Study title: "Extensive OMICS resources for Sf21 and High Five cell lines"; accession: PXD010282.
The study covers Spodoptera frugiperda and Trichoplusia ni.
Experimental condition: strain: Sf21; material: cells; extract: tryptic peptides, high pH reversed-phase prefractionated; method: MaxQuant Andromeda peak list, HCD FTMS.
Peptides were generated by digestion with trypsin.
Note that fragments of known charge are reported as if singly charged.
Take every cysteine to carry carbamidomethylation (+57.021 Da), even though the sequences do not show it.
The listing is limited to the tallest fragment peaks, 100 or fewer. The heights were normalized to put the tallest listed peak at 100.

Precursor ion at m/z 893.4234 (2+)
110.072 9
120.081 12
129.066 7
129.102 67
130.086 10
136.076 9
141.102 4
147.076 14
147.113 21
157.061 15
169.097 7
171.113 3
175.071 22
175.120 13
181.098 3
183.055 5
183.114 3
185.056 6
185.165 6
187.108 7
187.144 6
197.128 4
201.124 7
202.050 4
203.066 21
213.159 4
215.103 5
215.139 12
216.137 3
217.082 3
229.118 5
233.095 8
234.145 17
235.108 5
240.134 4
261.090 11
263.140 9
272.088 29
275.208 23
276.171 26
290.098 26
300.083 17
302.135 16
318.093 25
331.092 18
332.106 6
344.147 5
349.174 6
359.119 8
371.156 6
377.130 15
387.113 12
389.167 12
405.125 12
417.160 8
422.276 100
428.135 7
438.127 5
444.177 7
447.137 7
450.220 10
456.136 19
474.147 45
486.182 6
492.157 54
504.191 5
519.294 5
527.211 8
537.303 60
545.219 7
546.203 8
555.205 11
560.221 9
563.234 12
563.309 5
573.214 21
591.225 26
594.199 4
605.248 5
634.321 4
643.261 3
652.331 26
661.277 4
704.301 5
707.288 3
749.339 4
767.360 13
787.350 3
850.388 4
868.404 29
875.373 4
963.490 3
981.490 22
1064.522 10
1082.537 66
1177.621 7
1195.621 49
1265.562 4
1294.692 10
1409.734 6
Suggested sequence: SSDSDVITLTDDN(deam)FKK
How sure: confident, 99%
Competing matches: -
Modifications: deamidation on N13; Chemical formula: C75H120N18O32; Precursor error: +0.4 ppm; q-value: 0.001; Observed mass: 1784.832 Da
Ion assignments:
147.113 → y1 +K
275.208 → y2 +K
422.276 → y3 +F
537.303 → y4 +N(deam)
652.331 → y5 +D
767.360 → y6 +D
868.404 → y7 +T
981.490 → y8 +L
1082.537 → y9 +T
1195.621 → y10 +I
1294.692 → y11 +V
175.071 → b2 +SS
290.098 → b3 +D
377.130 → b4 +S
492.157 → b5 +D
591.225 → b6 +V
129.102 → y1-H2O
130.086 → y1-NH3
519.294 → y4-H2O
634.321 → y5-H2O
850.388 → y7-H2O
1064.522 → y9-H2O
1177.621 → y10-H2O
157.061 → b2-H2O
272.088 → b3-H2O
359.119 → b4-H2O
474.147 → b5-H2O
573.214 → b6-H2O
787.350 → b8-H2O
147.076 → a2
563.234 → a6
185.056 → int(SD-H2O)
185.165 → int(VI-CO)
187.108 → int(DV-CO)
187.144 → int(IT-CO)
197.128 → int(IT-H2O)
203.066 → int(SD)
213.159 → int(VI)
215.103 → int(DV)
215.139 → int(IT)
217.082 → int(TD)
276.171 → int(FK)
300.083 → int(DSD-H2O)
302.135 → int(SDV)
318.093 → int(DSD)
332.106 → int(TDD)
405.125 → int(SDSD)
417.160 → int(DSDV)
447.137 → int(TDDN(deam))
120.081 → immonium F